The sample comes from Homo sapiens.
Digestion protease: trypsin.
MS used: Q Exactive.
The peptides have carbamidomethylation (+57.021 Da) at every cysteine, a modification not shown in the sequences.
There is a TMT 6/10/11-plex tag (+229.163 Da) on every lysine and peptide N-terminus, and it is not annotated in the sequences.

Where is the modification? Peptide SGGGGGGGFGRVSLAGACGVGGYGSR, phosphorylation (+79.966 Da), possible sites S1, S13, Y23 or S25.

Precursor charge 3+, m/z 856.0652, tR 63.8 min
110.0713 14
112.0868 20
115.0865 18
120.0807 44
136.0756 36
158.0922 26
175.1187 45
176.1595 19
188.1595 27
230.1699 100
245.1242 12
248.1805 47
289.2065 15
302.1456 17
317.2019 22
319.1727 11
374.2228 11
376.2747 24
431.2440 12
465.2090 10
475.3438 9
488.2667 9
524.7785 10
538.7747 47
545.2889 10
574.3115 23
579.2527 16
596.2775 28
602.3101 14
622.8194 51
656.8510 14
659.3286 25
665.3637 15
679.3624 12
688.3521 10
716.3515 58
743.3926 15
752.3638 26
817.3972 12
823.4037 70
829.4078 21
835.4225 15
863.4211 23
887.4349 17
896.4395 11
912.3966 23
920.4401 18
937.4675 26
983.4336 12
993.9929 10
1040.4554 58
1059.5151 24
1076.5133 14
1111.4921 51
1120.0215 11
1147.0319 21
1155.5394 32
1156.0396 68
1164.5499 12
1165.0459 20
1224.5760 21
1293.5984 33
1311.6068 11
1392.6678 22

Judged by y(6) at 596.2775, y(11) at 1040.4554 and y(12) at 1111.4921, the fit is to S13 and not to Y23. The signal assigned to b(11)(2+) at 538.7747, b(7) at 659.3286 and b(8) at 716.3515 is compatible with S13 and not with S1. When tested against y(6) at 596.2775, y(11) at 1040.4554 and y(12) at 1111.4921, the placement at S13 holds and the placement at S25 does not. SGGGGGGGFGRVS[Phospho]LAGACGVGGYGSR, with S13 as the site.

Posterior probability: 0.99
Explained peaks:
whole tag	230.1699
precursor-H3PO4(3+)	823.4037
y(11)	1040.4554
b(8)	716.3515
y(12)	1111.4921
b(13)-H3PO4(2+)	622.8194
b(11)(2+)	538.7747
y(1)	175.1187
imm F	120.0807
imm Y	136.0756
y(14)-H3PO4	1293.5984
y(6)	596.2775
y(1)-NH3	158.0922
y(8)	752.3638
b(7)	659.3286
b(11)-NH3	1059.5151
a(6)	574.3115
y(9)	912.3966
b(9)	863.4211
b(1)	317.2019
y(15)-H3PO4	1392.6678
y(13)	1224.5760
imm R-NH3	112.0868
b(10)	920.4401
y(3)-NH3	302.1456
b(19)-H3PO4(2+)	887.4349
y(6)-NH3	579.2527
a(9)	835.4225
a(1)	289.2065
b(16)-H3PO4(2+)	743.3926
y(25)-H3PO4(2+)	1076.5133
b(6)	602.3101
y(10)	983.4336
y(2)-NH3	245.1242
b(3)	431.2440
b(14)-H3PO4(2+)	679.3624
y(3)	319.1727
b(2)	374.2228
y(4)-NH3	465.2090
a(8)	688.3521
b(22)-H3PO4(2+)	993.9929
b(5)	545.2889
b(4)	488.2667